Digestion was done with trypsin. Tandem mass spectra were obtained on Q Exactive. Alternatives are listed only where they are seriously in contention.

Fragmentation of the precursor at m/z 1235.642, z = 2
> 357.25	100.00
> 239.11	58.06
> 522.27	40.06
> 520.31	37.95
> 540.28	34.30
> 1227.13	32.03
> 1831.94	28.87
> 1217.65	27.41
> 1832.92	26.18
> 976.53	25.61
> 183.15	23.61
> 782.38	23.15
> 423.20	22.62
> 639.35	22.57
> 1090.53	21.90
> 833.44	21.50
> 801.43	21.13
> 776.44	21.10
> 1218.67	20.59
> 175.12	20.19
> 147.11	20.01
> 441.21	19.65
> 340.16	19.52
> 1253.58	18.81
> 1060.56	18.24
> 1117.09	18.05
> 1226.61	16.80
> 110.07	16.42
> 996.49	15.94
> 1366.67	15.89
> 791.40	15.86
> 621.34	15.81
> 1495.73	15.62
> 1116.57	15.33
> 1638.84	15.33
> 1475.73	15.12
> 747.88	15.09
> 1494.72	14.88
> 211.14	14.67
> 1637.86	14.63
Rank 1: THTTVVGHYQELQSIQQYPIK, secure, 99%
Modified residues: none
Cleavages seen: 15 of 20
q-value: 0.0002
Neutral mass: 2469.269 Da
Order taken from the database: T1-H2, G7-H8, Q10-E11, P19-I20
Identified fragments:
110.07	immonium H
147.11	y1
183.15	internal-PI-CO
211.14	internal-PI
239.11	b2
340.16	b3
357.25	y3
423.20	b4-H2O
441.21	b4
520.31	y4
522.27	b5-H2O
540.28	b5
621.34	b6-H2O
639.35	b6
747.88	b13++
776.44	y6
782.38	b14-H2O++
791.40	b14++
833.44	b8
976.53	y8
996.49	b9
1116.57	y19++
1226.61	p-H2O++
1227.13	p-NH3++
1253.58	b11
1366.67	b12
1494.72	b13
1495.73	b13 isotope
1637.86	y13
1831.94	y15